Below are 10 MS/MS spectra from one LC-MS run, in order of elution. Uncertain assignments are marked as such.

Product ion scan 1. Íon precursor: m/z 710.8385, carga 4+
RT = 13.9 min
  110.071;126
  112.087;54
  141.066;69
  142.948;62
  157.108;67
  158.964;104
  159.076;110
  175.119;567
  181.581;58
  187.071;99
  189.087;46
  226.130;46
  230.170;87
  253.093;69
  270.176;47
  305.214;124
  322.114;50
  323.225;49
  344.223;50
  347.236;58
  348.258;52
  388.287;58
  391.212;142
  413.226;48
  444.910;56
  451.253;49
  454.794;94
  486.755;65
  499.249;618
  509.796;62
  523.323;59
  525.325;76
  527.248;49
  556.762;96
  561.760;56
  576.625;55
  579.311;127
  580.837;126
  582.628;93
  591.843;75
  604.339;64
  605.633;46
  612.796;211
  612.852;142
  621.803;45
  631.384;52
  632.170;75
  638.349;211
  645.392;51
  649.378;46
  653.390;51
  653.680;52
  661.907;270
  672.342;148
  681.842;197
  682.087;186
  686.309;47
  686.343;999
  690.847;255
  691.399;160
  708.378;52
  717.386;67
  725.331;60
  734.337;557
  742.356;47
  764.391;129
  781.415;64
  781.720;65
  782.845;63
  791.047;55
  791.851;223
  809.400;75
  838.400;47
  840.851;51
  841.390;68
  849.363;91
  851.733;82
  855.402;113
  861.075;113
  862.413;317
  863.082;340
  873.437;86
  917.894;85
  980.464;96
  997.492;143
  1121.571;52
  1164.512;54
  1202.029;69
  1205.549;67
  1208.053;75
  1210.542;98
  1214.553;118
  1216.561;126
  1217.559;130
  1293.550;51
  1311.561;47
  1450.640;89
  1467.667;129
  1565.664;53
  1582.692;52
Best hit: [TMTpro]-GNK[TMTpro]HDDGTQS[Phospho]DSENAGAHRR
Reliability: toss-up, 60%
Other possibilities: [TMTpro]-GNK[TMTpro]HDDGT[Phospho]QSDSENAGAHRR - toss-up, 40%
Too few site-determining ions to place the modification firmly.
Protein's organism: Homo sapiens
Peak annotations, taking the likeliest candidate:
110.071	Imm-H
112.087	Imm-R-NH3
141.066	int(GT-H2O)
157.108	y1-H2O+
159.076	int(GT)
175.119	y1+
226.130	y3-NH3++
253.093	int(HD)
305.214	cleaved tag
391.212	y7++
444.910	b7+++
451.253	y3-NH3+
454.794	b3++
499.249	y9++
523.323	b4++
556.762	y10++
579.311	y5-NH3+
580.837	b5++
638.349	b6++
686.343	prec-H3PO4++++
708.378	b8-H2O++
717.386	b8++
725.331	b14+++
734.337	y14-H3PO4++
764.391	y7-NH3+
781.415	y7+
791.851	y15-H3PO4++
849.363	y16-H3PO4++
873.437	b11-H3PO4++
917.894	y17-H3PO4++
980.464	y9-NH3+
997.492	y9+
1467.667	y14-H3PO4+
1582.692	y15-H3PO4+

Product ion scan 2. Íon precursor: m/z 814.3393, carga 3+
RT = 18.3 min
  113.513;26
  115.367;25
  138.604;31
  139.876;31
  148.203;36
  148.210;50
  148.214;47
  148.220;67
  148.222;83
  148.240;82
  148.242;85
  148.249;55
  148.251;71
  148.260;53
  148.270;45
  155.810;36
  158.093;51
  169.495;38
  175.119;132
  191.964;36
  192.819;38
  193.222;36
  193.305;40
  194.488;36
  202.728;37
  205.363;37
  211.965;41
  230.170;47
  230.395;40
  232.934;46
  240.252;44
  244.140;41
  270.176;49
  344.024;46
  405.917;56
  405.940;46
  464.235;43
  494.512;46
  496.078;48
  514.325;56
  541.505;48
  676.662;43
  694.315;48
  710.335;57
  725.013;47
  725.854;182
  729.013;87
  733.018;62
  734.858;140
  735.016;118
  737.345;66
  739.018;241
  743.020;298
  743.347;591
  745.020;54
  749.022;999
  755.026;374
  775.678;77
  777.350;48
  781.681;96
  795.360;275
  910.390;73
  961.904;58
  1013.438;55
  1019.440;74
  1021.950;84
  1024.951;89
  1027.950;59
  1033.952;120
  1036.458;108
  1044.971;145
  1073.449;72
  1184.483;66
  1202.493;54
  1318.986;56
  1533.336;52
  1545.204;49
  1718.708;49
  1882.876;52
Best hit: [TMTpro]-S[Phospho]SSRGGS[Phospho]REYDTGGGSSSSR
Reliability: long shot, 25%
Other possibilities: [TMTpro]-S[Phospho]S[Phospho]SRGGSREYDTGGGSSSSR - long shot, 15%; [TMTpro]-S[Phospho]SS[Phospho]RGGSREYDTGGGSSSSR - long shot, 15%; [TMTpro]-SS[Phospho]SRGGS[Phospho]REYDTGGGSSSSR - long shot, 15%
Too few site-determining ions to place the modification firmly.
Peak annotations, taking the likeliest candidate:
158.093	y1-NH3+
175.119	y1+
244.140	y2-H2O+
694.315	y8+
777.350	y9-H2O+
781.681	prec-H3PO4+++
795.360	y9+
910.390	y10+
1073.449	y11+
1184.483	y12-H2O+
1202.493	y12+

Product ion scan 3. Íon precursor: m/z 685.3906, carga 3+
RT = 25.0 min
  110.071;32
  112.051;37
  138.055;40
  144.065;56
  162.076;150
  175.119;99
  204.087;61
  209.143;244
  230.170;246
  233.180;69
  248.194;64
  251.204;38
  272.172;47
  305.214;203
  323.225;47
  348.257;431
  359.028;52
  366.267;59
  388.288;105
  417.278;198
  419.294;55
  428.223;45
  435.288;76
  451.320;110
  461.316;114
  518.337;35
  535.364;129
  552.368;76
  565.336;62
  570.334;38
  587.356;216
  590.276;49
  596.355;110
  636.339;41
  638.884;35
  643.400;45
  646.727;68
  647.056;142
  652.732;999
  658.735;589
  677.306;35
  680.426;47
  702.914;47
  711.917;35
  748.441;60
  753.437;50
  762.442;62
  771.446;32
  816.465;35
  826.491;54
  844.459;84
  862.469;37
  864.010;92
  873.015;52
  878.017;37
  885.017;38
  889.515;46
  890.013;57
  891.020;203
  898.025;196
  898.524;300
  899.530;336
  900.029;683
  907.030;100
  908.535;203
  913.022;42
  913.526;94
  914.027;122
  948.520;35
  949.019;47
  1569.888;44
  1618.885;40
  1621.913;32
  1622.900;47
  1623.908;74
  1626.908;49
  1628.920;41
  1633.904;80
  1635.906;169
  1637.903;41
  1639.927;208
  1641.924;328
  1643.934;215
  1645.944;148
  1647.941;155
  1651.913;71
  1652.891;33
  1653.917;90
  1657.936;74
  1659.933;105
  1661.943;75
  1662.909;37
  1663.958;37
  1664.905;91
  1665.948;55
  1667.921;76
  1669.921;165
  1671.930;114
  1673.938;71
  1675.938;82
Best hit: [TMTpro]-RGS[Phospho]QEK[TMTpro]QTK[TMTpro]
Reliability: near certain, 99%
Theoretical neutral mass: 2053.1503 Da
Explained intensity: 18%
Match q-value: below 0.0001
Protein's organism: Homo sapiens
Peak annotations:
305.214	cleaved tag
451.320	y1+
461.316	b1+
518.337	b2+
552.368	y2+
587.356	b3-H3PO4+
638.884	b6-H3PO4++
652.732	prec-H3PO4+++
680.426	y3+
702.914	b7-H3PO4++
748.441	y8-H3PO4++
753.437	b8-H3PO4++
844.459	b5-H3PO4+

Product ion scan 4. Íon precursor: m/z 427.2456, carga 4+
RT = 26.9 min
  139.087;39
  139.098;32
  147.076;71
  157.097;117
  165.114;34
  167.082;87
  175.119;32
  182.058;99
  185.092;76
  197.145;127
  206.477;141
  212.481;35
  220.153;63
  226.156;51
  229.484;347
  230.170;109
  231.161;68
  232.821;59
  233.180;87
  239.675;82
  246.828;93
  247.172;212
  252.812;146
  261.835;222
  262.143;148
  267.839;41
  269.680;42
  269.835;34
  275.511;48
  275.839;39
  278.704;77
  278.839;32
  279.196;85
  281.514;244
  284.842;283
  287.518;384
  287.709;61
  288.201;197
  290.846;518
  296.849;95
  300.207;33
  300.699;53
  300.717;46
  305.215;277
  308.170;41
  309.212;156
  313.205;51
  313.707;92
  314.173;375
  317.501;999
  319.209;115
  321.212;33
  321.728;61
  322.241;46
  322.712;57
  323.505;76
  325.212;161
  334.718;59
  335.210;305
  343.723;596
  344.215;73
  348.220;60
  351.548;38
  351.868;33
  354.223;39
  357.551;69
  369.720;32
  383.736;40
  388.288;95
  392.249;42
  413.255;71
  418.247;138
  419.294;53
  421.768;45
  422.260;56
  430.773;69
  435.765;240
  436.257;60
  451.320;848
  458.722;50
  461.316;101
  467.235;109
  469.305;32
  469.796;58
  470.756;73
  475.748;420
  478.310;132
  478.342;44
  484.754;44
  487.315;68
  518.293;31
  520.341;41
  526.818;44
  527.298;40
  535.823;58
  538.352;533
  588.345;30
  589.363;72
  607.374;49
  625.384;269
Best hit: [TMTpro]-RRS[Phospho]PSLSSK[TMTpro]
Reliability: near certain, 99%
Theoretical neutral mass: 1704.9533 Da
Explained intensity: 34%
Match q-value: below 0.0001
Protein's organism: Homo sapiens
Peak annotations:
206.477	b2+++
231.161	b1++
262.143	b3+++
269.680	y2++
300.207	b2-H2O++
300.699	b2-NH3++
305.215	cleaved tag
309.212	b2++
323.505	b5+++
343.723	b3-H3PO4++
392.249	b4-H3PO4++
413.255	y5++
435.765	b5-H3PO4++
451.320	y1+
461.316	b1+
475.748	b5-H2O++
484.754	b5++
520.341	y2-H2O+
535.823	b7-H3PO4++
538.352	y2+
607.374	y3-H2O+
625.384	y3+

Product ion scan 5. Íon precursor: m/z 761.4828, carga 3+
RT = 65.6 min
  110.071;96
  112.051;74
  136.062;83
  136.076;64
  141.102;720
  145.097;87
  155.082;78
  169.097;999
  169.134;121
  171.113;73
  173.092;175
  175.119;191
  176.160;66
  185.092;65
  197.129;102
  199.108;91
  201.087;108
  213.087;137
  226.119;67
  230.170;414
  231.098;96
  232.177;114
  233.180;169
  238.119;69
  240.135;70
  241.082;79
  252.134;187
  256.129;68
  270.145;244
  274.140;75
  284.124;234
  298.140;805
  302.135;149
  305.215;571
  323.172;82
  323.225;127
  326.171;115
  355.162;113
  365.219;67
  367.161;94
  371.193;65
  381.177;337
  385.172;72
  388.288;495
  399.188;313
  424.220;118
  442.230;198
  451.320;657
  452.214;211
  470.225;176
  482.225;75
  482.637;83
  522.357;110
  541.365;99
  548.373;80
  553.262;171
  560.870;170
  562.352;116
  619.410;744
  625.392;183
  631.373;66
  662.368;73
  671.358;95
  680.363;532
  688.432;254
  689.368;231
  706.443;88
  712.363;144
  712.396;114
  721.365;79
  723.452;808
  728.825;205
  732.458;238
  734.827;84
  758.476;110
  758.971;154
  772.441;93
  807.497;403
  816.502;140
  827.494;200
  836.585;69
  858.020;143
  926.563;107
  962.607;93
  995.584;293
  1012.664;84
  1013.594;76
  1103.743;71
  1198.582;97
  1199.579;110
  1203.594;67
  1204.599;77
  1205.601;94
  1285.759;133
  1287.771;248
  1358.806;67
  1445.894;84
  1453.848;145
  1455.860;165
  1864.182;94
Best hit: [TMTpro]-K[TMTpro]VVVS[Phospho]PTK[TMTpro]K[TMTpro]
Reliability: very likely, 85%
Theoretical neutral mass: 2281.4281 Da
Explained intensity: 9%
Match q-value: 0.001
Protein's organism: Homo sapiens
Peak annotations:
305.215	cleaved tag
451.320	y1+
541.365	y4++
728.825	prec-H3PO4+++
836.585	b2+
1103.743	b5-H3PO4+

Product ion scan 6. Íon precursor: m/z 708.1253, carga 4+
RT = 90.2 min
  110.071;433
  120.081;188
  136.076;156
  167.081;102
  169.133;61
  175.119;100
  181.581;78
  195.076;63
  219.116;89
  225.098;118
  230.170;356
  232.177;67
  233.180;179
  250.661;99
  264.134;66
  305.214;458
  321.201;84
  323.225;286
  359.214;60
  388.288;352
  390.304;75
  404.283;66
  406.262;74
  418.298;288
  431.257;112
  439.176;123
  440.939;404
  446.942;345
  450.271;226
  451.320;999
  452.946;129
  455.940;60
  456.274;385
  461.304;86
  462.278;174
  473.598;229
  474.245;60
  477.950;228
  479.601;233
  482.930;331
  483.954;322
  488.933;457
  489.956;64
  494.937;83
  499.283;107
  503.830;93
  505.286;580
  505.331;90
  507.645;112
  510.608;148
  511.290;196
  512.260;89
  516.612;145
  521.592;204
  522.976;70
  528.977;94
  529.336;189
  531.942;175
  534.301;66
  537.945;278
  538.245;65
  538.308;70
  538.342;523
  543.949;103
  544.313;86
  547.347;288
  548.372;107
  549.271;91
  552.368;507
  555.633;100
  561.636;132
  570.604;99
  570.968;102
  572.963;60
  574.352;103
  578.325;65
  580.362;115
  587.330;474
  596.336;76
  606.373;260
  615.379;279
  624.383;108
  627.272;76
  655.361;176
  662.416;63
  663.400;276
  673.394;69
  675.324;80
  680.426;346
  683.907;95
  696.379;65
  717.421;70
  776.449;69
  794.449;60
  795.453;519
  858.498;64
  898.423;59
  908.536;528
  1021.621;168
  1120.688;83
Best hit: [TMTpro]-ISS[Phospho]K[TMTpro]S[Phospho]PGHM[Oxidation]VILDQTK[TMTpro]
Reliability: very likely, 90%
Other possibilities: [TMTpro]-IS[Phospho]SK[TMTpro]S[Phospho]PGHM[Oxidation]VILDQTK[TMTpro] - long shot, 5%
Too few site-determining ions to place the modification firmly.
Theoretical neutral mass: 2828.4730 Da
Explained intensity: 33%
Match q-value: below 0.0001
Protein's organism: Homo sapiens
Peak annotations, taking the likeliest candidate:
110.071	Imm-H
305.214	cleaved tag
390.304	a1+
418.298	b1+
439.176	int(PGHM[Oxidation])
451.320	y1+
503.830	b4-H3PO4++
505.331	b2+
521.592	b8+++
538.245	int(PGHM[Oxidation]V)
552.368	y2+
570.604	b9+++
574.352	b3-H3PO4+
587.330	b5-H3PO4++
662.416	y3-H2O+
663.400	y3-NH3+
680.426	y3+
795.453	y4+
908.536	y5+
1021.621	y6+
1120.688	y7+

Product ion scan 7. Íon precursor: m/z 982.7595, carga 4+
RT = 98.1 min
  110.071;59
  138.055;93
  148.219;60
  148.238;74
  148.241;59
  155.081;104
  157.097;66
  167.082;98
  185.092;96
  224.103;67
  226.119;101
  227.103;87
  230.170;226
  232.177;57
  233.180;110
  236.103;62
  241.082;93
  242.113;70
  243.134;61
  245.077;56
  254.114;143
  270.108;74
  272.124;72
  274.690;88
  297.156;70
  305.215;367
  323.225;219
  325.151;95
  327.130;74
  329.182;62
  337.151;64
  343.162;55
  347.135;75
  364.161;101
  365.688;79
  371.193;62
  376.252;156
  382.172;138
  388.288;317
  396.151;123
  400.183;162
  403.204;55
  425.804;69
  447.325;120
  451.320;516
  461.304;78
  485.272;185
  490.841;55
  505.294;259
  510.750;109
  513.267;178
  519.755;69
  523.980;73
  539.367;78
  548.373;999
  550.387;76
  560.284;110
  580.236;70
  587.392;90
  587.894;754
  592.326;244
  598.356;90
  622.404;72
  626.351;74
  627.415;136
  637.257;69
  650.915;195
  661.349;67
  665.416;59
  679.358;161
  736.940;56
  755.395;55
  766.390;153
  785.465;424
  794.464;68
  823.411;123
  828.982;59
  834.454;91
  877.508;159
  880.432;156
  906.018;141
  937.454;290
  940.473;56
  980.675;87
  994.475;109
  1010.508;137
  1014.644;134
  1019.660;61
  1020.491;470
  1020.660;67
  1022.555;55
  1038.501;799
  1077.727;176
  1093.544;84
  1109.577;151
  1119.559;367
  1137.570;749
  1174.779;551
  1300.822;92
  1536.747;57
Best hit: [TMTpro]-AESSSGGGTVPSSAGILEQGPSPGDGS[Phospho]PPK[TMTpro]PK[TMTpro]
Reliability: near certain, 99%
Theoretical neutral mass: 3927.0084 Da
Explained intensity: 71%
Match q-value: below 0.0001
Protein's organism: Homo sapiens
Peak annotations:
155.081	int(GP)
157.097	int(PS-CO)
167.082	int(PS-H2O)
185.092	int(PS)
224.103	int(GPS-H2O)
242.113	int(GPS)
243.134	int(LE)
254.114	int(PSS-H2O)
270.108	int(PGD)
272.124	int(PSS)
274.690	y2++
305.215	cleaved tag
327.130	int(PGDG)
329.182	int(SAGI)
343.162	int(PSSA)
371.193	int(LEQ)
376.252	b1+
400.183	int(PSSAG)
451.320	y1+
490.841	y3++
505.294	b2+
513.267	int(PSSAGI)
539.367	y4++
548.373	y2+
587.894	y5++
592.326	b3+
622.404	y6-H3PO4++
627.415	int(PPK[TMTpro])
650.915	y7-H3PO4++
661.349	b4-H2O+
679.358	b4+
736.940	y9-H3PO4++
766.390	b5+
785.465	y10-H3PO4++
823.411	b6+
828.982	y11-H3PO4++
834.454	y10++
877.508	y12-H3PO4++
880.432	b7+
906.018	y13-H3PO4++
937.454	b8+
980.675	y3+
1010.508	a9+
1020.491	b9-H2O+
1038.501	b9+
1077.727	y4+
1109.577	a10+
1119.559	b10-H2O+
1137.570	b10+
1174.779	y5+
1300.822	y7-H3PO4+
1536.747	b15+

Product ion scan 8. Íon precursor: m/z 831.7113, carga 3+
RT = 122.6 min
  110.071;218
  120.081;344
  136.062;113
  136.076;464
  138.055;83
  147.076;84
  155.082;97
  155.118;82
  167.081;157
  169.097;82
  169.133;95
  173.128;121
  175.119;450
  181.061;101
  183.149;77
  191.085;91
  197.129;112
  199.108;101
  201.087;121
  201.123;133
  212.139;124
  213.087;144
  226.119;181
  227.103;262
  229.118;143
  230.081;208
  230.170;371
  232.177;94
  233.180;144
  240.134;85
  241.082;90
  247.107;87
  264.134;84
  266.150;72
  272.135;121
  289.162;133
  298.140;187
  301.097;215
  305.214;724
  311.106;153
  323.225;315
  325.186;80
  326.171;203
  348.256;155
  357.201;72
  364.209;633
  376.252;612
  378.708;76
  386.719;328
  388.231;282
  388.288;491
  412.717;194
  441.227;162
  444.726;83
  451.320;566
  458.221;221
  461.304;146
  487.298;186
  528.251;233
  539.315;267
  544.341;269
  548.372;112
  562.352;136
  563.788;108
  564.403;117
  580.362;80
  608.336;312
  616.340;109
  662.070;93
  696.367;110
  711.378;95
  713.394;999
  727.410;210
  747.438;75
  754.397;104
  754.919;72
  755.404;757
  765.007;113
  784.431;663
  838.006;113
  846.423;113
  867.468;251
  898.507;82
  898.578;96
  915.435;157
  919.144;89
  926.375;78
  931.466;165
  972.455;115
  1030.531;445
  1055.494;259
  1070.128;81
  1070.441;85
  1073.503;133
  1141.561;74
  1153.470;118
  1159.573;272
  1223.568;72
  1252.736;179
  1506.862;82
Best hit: [TMTpro]-AYS[Phospho]FC[Carbamidomethyl]GTVEYM[Oxidation]APEVVNR
Reliability: near certain, 99%
Theoretical neutral mass: 2492.1078 Da
Explained intensity: 46%
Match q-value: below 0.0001
Peak annotations:
120.081	Imm-F
136.076	Imm-Y
175.119	y1+
272.135	y2-NH3+
289.162	y2+
298.140	int(APE)
305.214	cleaved tag
326.171	int(PEV)
348.256	a1+
357.201	y6++
376.252	b1+
388.231	y3+
487.298	y4+
539.315	b2+
608.336	b3-H3PO4+
616.340	y5+
696.367	y6-NH3+
713.394	y6+
755.404	b4-H3PO4+
784.431	y7+
867.468	y8-CH4SO+
915.435	b5-H3PO4+
931.466	y8+
972.455	b6-H3PO4+
1030.531	y9-CH4SO+
1070.441	b6+
1073.503	b7-H3PO4+
1153.470	b7-H2O+
1159.573	y10-CH4SO+
1223.568	y10+

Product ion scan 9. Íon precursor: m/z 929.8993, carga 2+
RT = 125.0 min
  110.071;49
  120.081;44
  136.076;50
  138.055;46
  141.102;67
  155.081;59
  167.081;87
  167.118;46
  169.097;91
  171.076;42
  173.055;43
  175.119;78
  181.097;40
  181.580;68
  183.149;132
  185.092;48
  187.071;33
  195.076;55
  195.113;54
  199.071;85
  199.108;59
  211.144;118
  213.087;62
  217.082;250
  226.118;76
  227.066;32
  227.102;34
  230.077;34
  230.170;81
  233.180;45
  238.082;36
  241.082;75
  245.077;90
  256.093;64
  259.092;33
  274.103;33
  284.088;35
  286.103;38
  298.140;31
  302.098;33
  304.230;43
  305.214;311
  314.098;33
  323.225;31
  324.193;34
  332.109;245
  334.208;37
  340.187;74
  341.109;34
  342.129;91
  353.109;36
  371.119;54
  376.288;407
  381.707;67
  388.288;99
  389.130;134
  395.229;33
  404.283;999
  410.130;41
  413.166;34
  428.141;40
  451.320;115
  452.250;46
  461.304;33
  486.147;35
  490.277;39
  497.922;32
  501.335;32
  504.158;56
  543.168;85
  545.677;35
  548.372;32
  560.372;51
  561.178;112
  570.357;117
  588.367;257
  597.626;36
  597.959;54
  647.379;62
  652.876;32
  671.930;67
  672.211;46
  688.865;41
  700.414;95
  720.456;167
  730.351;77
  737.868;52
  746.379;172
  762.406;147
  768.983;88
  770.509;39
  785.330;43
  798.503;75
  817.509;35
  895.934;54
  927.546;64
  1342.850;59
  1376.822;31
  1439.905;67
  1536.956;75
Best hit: [TMTpro]-VPSPLEGSEGDGDT[Phospho]D
Reliability: near certain, 99%
Theoretical neutral mass: 1857.7842 Da
Explained intensity: 43%
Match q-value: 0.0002
Protein's organism: Homo sapiens
Peak annotations:
217.082	y2-H3PO4+
230.077	int(GDG)
256.093	int(EGS-H2O)
274.103	int(EGS)
284.088	int(EGD-H2O)
302.098	int(EGD)
305.214	cleaved tag
332.109	y3-H3PO4+
340.187	int(PLE)
376.288	a1+
389.130	y4-H3PO4+
395.229	int(PSPL)
404.283	b1+
501.335	b2+
504.158	y5-H3PO4+
560.372	a3+
561.178	y6-H3PO4+
570.357	b3-H2O+
588.367	b3+
770.509	a5+
798.503	b5+
927.546	b6+

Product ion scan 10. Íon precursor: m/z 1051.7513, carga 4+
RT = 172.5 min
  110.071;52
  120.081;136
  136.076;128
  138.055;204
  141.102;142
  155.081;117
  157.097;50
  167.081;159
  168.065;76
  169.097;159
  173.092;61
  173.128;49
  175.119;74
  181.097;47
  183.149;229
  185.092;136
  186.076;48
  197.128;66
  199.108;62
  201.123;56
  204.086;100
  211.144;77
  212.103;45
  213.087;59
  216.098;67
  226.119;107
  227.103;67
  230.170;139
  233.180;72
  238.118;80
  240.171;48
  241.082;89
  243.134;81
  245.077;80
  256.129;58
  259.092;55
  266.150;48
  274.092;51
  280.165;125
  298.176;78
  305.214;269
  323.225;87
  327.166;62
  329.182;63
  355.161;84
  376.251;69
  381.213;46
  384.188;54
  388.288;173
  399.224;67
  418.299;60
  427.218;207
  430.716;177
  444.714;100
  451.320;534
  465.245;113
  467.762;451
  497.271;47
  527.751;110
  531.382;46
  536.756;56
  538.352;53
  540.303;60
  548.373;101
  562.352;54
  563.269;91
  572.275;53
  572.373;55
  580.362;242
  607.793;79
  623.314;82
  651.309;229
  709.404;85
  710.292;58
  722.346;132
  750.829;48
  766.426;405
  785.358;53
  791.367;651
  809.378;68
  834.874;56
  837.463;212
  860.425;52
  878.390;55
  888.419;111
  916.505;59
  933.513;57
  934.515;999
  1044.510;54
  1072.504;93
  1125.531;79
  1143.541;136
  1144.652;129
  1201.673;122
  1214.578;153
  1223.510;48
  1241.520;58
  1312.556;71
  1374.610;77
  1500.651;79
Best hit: [TMTpro]-C[Carbamidomethyl]GEAS[Phospho]PPSAAC[Carbamidomethyl]GS[Phospho]PASQLVATPSLELGPIPAGEEK[TMTpro]
Reliability: likely, 65%
Other possibilities: [TMTpro]-C[Carbamidomethyl]GEAS[Phospho]PPSAAC[Carbamidomethyl]GSPASQLVAT[Phospho]PSLELGPIPAGEEK[TMTpro] - long shot, 20%; [TMTpro]-C[Carbamidomethyl]GEAS[Phospho]PPSAAC[Carbamidomethyl]GSPAS[Phospho]QLVATPSLELGPIPAGEEK[TMTpro] - long shot, 10%; [TMTpro]-C[Carbamidomethyl]GEAS[Phospho]PPSAAC[Carbamidomethyl]GSPASQLVATPS[Phospho]LELGPIPAGEEK[TMTpro] - long shot, 5%
Too few site-determining ions to place the modification firmly.
Protein's organism: Homo sapiens
Peak annotations, taking the likeliest candidate:
141.102	int(PA-CO)
155.081	int(GP)
157.097	int(PS-CO)
167.081	int(PS-H2O)
169.097	int(PA)
173.092	int(AT)
173.128	int(SL-CO)
181.097	int(TP-H2O)
183.149	int(PI-CO)
185.092	int(PS)
199.108	int(TP)
201.123	int(SL)
211.144	int(PI)
216.098	int(SQ)
226.119	int(PAG)
238.118	int(PSA-H2O)
241.082	int(EE-H2O)
243.134	int(LE)
256.129	int(PSA)
259.092	int(EE)
280.165	int(PSL-H2O)
298.176	int(PSL)
305.214	cleaved tag
327.166	int(PSAA)
329.182	int(SQL)
355.161	int(PAGE)
384.188	int(PASQ)
399.224	int(TPSL)
427.218	int(PSLE)
451.320	y1+
465.245	b1+
467.762	y6++
497.271	int(PASQL)
540.303	int(PSLEL)
562.352	y2-H2O+
580.362	y2+
623.314	a3+
651.309	b3+
709.404	y3+
722.346	b4+
766.426	y4+
791.367	b5-H3PO4+
837.463	y5+
888.419	b6-H3PO4+
916.505	y6-H2O+
934.515	y6+
1072.504	b8-H3PO4+
1143.541	b9-H3PO4+
1144.652	y8+
1201.673	y9+
1214.578	b10-H3PO4+
1223.510	b9-H2O+
1241.520	b9+
1312.556	b10+
1374.610	b11-H3PO4+

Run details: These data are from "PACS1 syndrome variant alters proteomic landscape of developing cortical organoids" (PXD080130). The sample is from Homo sapiens. Recorded for this sample: material: cortical organoids. Protein cleavage by trypsin. Acquired on Orbitrap Fusion Lumos with HCD.